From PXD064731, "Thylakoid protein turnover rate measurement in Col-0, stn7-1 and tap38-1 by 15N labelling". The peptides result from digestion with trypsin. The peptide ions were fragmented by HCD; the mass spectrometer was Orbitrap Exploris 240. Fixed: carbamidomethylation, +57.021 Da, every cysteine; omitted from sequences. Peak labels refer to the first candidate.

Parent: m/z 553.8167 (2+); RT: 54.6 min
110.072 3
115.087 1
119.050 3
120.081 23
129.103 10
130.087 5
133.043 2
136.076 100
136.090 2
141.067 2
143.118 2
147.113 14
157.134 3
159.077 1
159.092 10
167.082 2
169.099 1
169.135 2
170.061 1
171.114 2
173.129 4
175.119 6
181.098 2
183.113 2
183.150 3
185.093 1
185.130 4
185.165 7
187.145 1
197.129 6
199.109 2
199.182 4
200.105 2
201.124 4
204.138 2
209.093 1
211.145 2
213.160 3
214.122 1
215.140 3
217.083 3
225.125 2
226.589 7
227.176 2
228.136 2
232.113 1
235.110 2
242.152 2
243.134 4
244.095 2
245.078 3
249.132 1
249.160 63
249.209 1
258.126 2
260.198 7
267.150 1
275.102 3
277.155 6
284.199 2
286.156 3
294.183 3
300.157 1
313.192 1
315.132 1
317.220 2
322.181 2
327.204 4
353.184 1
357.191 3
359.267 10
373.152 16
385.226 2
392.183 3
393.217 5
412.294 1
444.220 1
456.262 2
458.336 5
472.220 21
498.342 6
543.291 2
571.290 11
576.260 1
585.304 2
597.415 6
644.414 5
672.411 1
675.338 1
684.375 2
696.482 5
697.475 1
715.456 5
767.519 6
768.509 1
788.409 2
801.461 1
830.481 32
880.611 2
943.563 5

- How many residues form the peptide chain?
  Residue count: 9.

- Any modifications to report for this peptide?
  Nope.

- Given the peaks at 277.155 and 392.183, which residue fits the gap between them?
  Observed difference: 115.028. Matching residue: aspartate (D). Residue mass: 115.027.

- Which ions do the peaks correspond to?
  {"y1 +K": 147.113, "y2 +I": 260.198, "y3 +V": 359.267, "y4 +V": 458.336, "y5 +W": 644.414, "y6 +A": 715.456, "y7 +D": 830.481, "y8 +I": 943.563, "b2 +YI": 277.155, "b3 +D": 392.183, "y1-H2O": 129.103, "y1-NH3": 130.087, "a2": 249.160, "internal VI-CO": 185.165, "internal VI": 213.160, "internal AW": 258.126, "internal WV": 286.156, "internal IDA": 300.157, "internal AWV": 357.191, "internal DAW": 373.152, "internal WVV": 385.226, "internal AWVV": 456.262, "internal DAWV": 472.220, "Imm-Y": 136.076, "Imm-W": 159.092}

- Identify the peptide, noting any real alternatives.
  YIDAWVVIK - 99%

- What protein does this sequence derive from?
  D-glycerate 3-kinase, chloroplastic (GLYK, Q944I4), residues 371 to 379 (other genes whose proteins hold it: 2).

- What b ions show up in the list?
  b2 and b3.

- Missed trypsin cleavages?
  Count: 0.